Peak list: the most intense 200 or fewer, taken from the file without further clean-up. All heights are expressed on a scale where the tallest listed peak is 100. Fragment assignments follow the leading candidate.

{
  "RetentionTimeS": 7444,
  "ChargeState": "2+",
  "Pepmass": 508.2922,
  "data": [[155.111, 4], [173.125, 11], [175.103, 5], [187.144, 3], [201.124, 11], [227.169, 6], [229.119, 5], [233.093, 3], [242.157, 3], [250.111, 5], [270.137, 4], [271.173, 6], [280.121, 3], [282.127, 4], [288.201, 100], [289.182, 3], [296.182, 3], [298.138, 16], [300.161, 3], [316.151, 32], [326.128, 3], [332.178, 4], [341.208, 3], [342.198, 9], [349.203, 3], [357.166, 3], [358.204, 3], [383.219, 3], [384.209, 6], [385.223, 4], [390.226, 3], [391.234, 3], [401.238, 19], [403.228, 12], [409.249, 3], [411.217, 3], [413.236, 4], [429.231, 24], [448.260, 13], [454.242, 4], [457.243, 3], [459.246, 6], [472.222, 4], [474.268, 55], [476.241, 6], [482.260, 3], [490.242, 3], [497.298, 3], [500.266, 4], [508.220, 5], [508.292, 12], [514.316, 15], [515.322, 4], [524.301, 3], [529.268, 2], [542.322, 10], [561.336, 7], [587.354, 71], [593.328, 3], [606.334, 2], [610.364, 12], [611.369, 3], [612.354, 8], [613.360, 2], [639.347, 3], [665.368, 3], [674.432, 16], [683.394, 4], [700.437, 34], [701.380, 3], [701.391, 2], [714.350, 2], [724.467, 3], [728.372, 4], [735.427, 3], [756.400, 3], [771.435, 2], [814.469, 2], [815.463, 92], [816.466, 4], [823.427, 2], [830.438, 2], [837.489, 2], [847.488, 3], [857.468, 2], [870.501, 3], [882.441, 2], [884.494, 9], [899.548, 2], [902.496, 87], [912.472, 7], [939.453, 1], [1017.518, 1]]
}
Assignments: {"173.13": "a_2", "201.12": "b_2", "229.12": "int DL", "271.17": "y_2-NH3", "288.20": "y_2", "298.14": "b_3-H2O", "316.15": "b_3", "385.22": "y_3-H2O", "401.24": "a_4", "403.23": "y_3", "411.22": "b_4-H2O", "429.23": "b_4", "457.24": "y_4-NH3", "474.27": "y_4", "508.29": "precursor 2+", "524.30": "b_5-H2O", "542.32": "b_5", "587.35": "y_5", "700.44": "y_6", "728.37": "b_7", "815.46": "y_7", "816.47": "y_7 13C", "884.49": "y_8-H2O", "902.50": "y_8"}
Peptide: LSDLLADIR
Confidence: 99%
Mods: none
Theoretical neutral mass: 1014.5710 Da
Error: -1.1 ppm
Explained intensity: 69%
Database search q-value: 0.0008

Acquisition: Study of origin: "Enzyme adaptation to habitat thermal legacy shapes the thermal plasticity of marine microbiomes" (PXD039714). Recorded for this sample: organism: marine sediment microbial community; material: marine sediment proteome. Proteolysis: trypsin. The mass spectrometer used for acquisition was TripleTOF 5600.